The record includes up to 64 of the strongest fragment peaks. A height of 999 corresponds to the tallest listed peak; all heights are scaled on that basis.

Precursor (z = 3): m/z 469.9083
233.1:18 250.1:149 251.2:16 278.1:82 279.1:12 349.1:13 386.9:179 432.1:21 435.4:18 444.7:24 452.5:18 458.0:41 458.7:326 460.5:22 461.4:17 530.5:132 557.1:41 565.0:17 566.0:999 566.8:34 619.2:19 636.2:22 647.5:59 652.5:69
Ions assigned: 386.9 = y7++, 530.5 = y10++, 566.0 = y11++, 647.5 = y12++, 432.1 = y12+++, 278.1 = b2, 636.2 = b6, 250.1 = a2
First choice: NYADGDSKVPLTK (99%)
Mass error: -0.8 ppm
Explained intensity: 70%
Cleavages seen: 4 of 12
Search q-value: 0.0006
Neutral mass: 1406.703 Da

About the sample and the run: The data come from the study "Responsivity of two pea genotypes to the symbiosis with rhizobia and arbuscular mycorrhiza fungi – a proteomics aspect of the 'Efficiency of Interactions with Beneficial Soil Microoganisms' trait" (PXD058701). organism=Lathyrus oleraceus. Roots ground frozen, phenol extraction with methanol/ammonium acetate precipitation, TCEP/iodoacetamide, trypsin digestion, C18 stage-tip cleanup; label-free nanoLC (PepMap C18) DDA on LTQ-Orbitrap XL. The sample: strain: k-3358 (low responsive); material: root; treatment: Rhizobium leguminosarum bv. viciae RCAM 1026 + arbuscular mycorrhizal fungi; time: 4 weeks growth; medium: non-sterile soil. Enzyme: trypsin. Fragmentation method: CID. Fragments were measured at unit resolution, so match them within 0.5 m/z.